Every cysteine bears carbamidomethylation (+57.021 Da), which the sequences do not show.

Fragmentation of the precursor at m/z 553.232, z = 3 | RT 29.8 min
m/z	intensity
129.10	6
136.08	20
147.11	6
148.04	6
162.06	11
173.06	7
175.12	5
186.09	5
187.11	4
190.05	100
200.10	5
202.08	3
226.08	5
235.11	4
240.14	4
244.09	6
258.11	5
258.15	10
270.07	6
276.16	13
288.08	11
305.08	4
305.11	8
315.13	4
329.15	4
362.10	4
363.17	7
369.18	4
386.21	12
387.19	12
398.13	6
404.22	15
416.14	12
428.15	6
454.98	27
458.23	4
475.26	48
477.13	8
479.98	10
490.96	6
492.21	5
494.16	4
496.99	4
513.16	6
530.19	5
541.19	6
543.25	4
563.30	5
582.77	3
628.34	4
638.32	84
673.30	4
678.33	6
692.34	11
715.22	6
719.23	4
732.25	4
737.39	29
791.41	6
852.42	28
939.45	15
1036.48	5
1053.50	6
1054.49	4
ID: (+43.01)-M(+15.99)NGDQNSDVYAQEK
Conf.: 0.90
Mods: carbamylation on the N-terminus and oxidation on M1
Calculated monoisotopic mass: 1656.6686 Da
Matched intensity: 51%
Bonds covered: 8 of 13
Measured neutral mass: 1656.674 Da
Residues the ladder does not order: M1-N6
What each peak is: 147.11 (y_1 +K) | 276.16 (y_2 +E) | 404.22 (y_3 +Q) | 475.26 (y_4 +A) | 638.32 (y_5 +Y) | 737.39 (y_6 +V) | 852.42 (y_7 +D) | 939.45 (y_8 +S) | 129.10 (y_1-18) | 258.15 (y_2-18) | 386.21 (y_3-18) | 387.19 (y_3-17) | 458.23 (y_4-17) | 1036.48 (y_9-17) | 582.77 (y_10-17^2) | 173.06 (int GD) | 200.10 (int AQ) | 202.08 (int NS) | 235.11 (int YA) | 244.09 (int DQ) | 258.11 (int QE) | 329.15 (int AQE) | 363.17 (int YAQ) | 492.21 (int YAQE) | 136.08 (imm. Y)

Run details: Sample from Homo sapiens. Protease: trypsin. Note that fragmentation was by HCD.